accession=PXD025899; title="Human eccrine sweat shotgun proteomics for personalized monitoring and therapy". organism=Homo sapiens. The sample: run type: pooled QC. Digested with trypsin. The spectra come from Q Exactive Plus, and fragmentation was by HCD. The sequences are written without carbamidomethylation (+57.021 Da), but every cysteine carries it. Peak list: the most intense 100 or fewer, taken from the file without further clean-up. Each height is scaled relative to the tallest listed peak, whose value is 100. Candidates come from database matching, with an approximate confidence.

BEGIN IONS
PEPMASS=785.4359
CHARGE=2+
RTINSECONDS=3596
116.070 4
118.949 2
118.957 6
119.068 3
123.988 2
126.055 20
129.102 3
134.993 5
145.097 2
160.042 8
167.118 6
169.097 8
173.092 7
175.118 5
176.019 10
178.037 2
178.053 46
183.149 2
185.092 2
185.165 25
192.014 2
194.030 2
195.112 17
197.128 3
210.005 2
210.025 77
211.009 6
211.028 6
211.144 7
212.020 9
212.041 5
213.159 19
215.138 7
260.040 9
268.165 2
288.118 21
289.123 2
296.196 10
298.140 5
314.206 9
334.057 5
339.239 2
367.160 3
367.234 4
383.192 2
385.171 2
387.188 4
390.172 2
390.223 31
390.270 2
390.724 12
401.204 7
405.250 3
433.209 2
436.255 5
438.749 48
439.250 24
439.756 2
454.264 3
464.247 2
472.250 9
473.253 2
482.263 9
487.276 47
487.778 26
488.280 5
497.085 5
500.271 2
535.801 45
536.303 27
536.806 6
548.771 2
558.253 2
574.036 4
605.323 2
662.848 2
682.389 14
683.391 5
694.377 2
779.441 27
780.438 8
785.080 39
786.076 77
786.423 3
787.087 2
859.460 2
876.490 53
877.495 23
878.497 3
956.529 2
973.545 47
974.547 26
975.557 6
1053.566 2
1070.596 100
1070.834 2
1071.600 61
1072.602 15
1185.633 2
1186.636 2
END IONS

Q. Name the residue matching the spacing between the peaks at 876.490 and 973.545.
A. Gap 97.055: proline (P), residue mass 97.053.

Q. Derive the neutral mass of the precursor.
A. Evaluating 2 × (m/z − 1.00728) gives 1568.857 Da.

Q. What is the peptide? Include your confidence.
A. VLTADPPPPPLPAER
Probability: 0.99

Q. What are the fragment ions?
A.
1070.596  y10
1071.600  y10 isotope
876.490  y8
438.749  y8^2
487.276  y9^2
973.545  y9
535.801  y10^2
390.223  y7^2
779.441  y7
536.303  y10^2 isotope
974.547  y9 isotope
487.778  y9^2 isotope
185.165  a2
439.250  y8^2 isotope
877.495  y8 isotope
288.118  internal-TAD
213.159  b2
195.112  internal-PP
1072.602  y10 2nd isotope
682.389  y6
390.724  y7^2 isotope
296.196  b3-18
314.206  b3
482.263  b5-18
472.250  y4
169.097  internal-PA
780.438  y7 isotope
211.144  internal-PL
173.092  internal-TA
215.138  internal-LT
401.204  internal-LTAD
536.806  y10^2 2nd isotope
167.118  internal-PP-28
975.557  y9 2nd isotope
298.140  internal-PAE
488.280  y9^2 2nd isotope
683.391  y6 isotope
175.118  y1
367.234  b4-18
405.250  internal-PPPL
878.497  y8 2nd isotope
197.128  internal-LT-18
183.149  internal-PL-28
694.377  b7
439.756  y8^2 2nd isotope
289.123  internal-TAD isotope
500.271  b5
145.097  internal-TA-28
1185.633  y11
473.253  y4 isotope
1186.636  y11 isotope
1053.566  y10-17
859.460  y8-17
385.171  internal-TADP
605.323  internal-PPLPAE